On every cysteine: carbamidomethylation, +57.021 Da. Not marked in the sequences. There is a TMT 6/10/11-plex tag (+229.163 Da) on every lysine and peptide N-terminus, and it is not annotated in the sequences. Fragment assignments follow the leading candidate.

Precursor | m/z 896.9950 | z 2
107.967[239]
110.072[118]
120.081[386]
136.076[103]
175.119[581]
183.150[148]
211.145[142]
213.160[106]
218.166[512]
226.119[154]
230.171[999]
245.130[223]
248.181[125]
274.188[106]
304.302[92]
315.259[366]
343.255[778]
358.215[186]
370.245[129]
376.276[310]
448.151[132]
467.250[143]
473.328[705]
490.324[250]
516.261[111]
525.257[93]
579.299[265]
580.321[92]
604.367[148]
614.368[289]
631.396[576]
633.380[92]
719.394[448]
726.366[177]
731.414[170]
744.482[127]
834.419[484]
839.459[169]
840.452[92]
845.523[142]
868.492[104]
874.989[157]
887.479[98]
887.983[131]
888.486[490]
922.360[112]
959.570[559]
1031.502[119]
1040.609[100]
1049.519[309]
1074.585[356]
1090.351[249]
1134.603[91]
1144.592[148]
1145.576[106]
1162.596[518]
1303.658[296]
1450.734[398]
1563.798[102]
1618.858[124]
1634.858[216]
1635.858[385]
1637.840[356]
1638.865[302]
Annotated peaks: 175.12 y1 +R, 274.19 y2 +V, 631.40 y5 +PFI, 744.48 y6 +I, 845.52 y7 +T, 959.57 y8 +N, 1074.59 y9 +D, 1303.66 y11 +ND, 1450.73 y12 +F, 343.26 b1 +L, 490.32 b2 +F, 604.37 b3 +N, 719.39 b4 +D, 834.42 b5 +D, 1049.52 b7 +NT, 1162.60 b8 +I, 1618.86 b12, 370.25 y3-NH3, 614.37 y5-NH3, 1031.50 b7-H2O, 1144.59 b8-H2O, 1145.58 b8-NH3, 315.26 a1, 1134.60 a8, 887.98 p-H2O++, 888.49 p-NH3++, 183.15 internal-IP-CO, 211.15 internal-IP, 213.16 internal-IV, 245.13 internal-PF, 358.22 internal-IPF, 120.08 imm. F, 230.17 tag ion
Rank 1: LFNDDNTIPFIVR
Confidence: firm
Runners-up: none
Modifications: only the fixed ones; Mass error: +1.8 ppm; Intensity explained: 63%; Bonds covered: 10 of 12; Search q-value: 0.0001; Measured neutral mass: 1791.975 Da; Order not shown by the fragments: P9-I11

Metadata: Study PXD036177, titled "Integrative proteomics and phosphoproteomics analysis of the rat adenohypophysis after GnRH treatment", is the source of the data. The sample analysed here came from Rattus norvegicus. The sample: material: adenohypophysis; multiplexed conditions: negative control and GnRH (gonadorelin) treated. The peptides result from digestion with trypsin. Instrument and fragmentation method: Q Exactive HF, HCD.